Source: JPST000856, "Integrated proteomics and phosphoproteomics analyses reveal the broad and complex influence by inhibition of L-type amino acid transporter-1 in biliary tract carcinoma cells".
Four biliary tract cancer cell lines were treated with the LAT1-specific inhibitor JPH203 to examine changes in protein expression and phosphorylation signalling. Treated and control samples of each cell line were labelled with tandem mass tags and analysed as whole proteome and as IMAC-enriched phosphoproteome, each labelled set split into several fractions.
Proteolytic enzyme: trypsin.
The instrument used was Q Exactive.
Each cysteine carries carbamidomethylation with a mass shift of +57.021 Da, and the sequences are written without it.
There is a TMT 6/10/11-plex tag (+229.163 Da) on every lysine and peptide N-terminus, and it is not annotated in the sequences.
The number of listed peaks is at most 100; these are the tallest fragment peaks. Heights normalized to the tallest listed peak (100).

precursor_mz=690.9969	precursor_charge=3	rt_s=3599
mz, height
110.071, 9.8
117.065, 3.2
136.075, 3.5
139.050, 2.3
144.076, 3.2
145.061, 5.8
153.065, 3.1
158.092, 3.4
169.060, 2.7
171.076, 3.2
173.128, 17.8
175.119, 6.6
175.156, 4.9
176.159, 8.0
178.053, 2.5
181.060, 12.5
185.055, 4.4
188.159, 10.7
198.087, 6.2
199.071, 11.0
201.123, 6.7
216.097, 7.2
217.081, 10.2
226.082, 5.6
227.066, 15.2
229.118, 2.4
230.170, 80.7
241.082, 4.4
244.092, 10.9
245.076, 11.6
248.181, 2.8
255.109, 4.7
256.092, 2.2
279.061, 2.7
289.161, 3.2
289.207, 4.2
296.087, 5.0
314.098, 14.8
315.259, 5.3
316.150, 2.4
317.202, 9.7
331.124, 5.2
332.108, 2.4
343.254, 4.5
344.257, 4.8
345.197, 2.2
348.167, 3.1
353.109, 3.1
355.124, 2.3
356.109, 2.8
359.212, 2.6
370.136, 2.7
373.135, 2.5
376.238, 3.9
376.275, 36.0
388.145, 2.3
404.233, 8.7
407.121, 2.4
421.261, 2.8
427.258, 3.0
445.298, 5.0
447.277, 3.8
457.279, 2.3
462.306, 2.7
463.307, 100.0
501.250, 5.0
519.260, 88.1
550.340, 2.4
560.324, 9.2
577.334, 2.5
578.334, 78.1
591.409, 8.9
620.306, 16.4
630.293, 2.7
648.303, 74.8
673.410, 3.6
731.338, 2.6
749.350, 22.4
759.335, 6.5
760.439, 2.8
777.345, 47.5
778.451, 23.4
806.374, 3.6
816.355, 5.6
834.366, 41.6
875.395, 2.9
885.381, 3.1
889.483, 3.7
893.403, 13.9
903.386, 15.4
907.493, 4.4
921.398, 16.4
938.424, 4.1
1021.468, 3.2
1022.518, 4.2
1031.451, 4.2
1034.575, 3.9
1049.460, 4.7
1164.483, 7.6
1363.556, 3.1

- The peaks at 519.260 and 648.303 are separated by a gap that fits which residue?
  The observed gap, 129.043, agrees with the residue mass of glutamate (E), 129.043.

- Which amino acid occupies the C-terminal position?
  It is lysine (K).

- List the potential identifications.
  SSDEEGSQDESLDSK
P(correct): 99%

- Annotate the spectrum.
  117.07 GS-CO internal | 145.06 GS internal | 173.13 SL-CO internal | 198.09 SQ-H2O internal | 199.07 ES-H2O internal | 201.12 SL internal | 216.10 SQ internal | 217.08 ES internal | 227.07 DE-H2O internal | 229.12 LD internal | 230.17 whole tag | 244.09 QD internal | 245.08 DE internal | 289.21 a1 | 314.10 SDE-H2O internal | 316.15 SLD internal | 317.20 b1 | 331.12 SQD internal | 332.11 SDE internal | 355.12 QDE-H2O internal | 373.14 QDE internal | 376.24 a2 | 376.28 y1 | 388.15 GSQD internal | 404.23 b2 | 445.30 y2-H2O | 463.31 y2 | 501.25 b3-H2O | 519.26 b3 | 560.32 y3-H2O | 578.33 y3 | 620.31 a4 | 630.29 b4-H2O | 648.30 b4 | 673.41 y4-H2O | 749.35 a5 | 759.34 b5-H2O | 760.44 y5-H2O | 777.35 b5 | 778.45 y5 | 806.37 a6 | 816.36 b6-H2O | 834.37 b6 | 889.48 y6-H2O | 893.40 a7 | 903.39 b7-H2O | 907.49 y6 | 921.40 b7 | 1021.47 a8 | 1022.52 y7 | 1031.45 b8-H2O | 1049.46 b8 | 1164.48 b9

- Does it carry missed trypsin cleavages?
  It has none.

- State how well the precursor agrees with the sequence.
  The mass error is +2.2 ppm, as the calculated m/z is 690.9954.